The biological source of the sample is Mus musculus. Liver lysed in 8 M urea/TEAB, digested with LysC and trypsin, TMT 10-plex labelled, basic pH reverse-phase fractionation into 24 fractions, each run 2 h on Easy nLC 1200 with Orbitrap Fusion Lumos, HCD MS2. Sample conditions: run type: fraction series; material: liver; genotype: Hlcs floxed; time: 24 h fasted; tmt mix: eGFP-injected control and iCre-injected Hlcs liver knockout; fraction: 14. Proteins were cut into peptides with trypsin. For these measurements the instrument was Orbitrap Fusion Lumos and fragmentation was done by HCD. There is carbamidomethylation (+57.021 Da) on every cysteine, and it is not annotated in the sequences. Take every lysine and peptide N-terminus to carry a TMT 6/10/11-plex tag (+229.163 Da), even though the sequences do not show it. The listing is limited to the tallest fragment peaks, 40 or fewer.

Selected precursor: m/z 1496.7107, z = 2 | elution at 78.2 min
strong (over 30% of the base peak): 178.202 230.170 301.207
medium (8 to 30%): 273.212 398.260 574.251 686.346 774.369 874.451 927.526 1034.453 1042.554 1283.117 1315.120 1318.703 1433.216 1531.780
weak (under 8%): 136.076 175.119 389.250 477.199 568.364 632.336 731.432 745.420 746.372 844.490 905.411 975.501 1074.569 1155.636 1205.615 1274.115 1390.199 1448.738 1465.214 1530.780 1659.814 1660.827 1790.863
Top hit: APPTYDTVMEM(ox)EYLDM(ox)VLNETLR, favoured, 75%; or APPTYDTVM(ox)EM(ox)EYLDMVLNETLR, outside chance, 15%; or APPTYDTVM(ox)EMEYLDM(ox)VLNETLR, outside chance, 10%
Fragment matches (first sequence): {"Y immonium": 136.076, "y1": 175.119, "intact tag": 230.170, "a1": 273.212, "b1": 301.207, "y3": 389.250, "b2": 398.260, "int(PTYD)": 477.199, "int(PPTYD)": 574.251, "y5": 632.336, "y6": 745.420, "y7": 844.490, "b6": 874.451, "y8-CH4SO": 927.526, "b7": 975.501, "y9-CH4SO": 1042.554, "b8": 1074.569, "y10-CH4SO": 1155.636, "b9": 1205.615, "y11-CH4SO": 1318.703}